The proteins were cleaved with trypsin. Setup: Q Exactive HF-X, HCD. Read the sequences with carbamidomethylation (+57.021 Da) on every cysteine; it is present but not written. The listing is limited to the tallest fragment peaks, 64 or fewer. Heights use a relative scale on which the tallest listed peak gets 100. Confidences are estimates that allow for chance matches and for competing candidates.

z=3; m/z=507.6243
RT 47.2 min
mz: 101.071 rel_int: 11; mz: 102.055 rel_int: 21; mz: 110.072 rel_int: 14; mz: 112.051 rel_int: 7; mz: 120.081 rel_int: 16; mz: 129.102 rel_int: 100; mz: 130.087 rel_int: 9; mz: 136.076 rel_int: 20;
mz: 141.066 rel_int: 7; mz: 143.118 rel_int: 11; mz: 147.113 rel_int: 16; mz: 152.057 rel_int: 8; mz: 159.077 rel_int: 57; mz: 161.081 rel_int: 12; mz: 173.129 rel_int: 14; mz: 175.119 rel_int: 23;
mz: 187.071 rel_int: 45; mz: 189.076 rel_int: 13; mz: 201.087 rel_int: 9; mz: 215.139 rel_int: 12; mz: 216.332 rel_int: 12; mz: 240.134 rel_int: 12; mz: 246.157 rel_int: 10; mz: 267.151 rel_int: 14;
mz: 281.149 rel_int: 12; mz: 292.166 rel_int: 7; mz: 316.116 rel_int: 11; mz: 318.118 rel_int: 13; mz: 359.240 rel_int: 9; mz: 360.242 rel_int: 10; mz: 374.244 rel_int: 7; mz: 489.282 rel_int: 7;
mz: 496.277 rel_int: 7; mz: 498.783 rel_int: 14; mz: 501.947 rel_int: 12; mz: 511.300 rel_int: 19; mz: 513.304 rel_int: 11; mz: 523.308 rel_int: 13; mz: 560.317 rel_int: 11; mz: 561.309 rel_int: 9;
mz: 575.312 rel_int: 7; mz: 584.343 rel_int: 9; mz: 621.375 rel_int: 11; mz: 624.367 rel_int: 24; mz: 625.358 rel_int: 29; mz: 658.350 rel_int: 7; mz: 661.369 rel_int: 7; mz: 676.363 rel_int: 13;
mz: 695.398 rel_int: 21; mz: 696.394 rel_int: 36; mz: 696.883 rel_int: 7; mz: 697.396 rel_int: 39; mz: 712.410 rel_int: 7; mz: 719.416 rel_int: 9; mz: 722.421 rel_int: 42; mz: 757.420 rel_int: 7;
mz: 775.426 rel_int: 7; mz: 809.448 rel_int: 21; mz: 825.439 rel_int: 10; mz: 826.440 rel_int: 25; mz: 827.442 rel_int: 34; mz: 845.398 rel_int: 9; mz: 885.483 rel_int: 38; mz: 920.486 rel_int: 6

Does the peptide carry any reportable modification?
Modifications to report: none.

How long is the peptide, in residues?
Residue count: 14.

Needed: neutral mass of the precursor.
The calculation (m/z − 1.00728) × 3 returns 1519.851 Da.

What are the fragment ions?
y1-H2O = 129.10, b8 = 826.44, immonium E = 102.06, y7 = 809.45, y4 = 511.30, y1 = 147.11, immonium H = 110.07, p-NH3^3 = 501.95, b5 = 513.30, immonium Q = 101.07, b6 = 584.34, y1-NH3 = 130.09, y12^2 = 661.37, y3 = 374.24, y13^2 = 696.88, b7 = 712.41, b5-NH3 = 496.28, y8-NH3 = 920.49

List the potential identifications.
- KAALEAQNALHNIK, probability 0.99

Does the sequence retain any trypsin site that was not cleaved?
The enzyme failed to cut after K1, giving a count of 1.

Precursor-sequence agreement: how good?
The calculated m/z comes out at 507.6230, for an error of +2.6 ppm.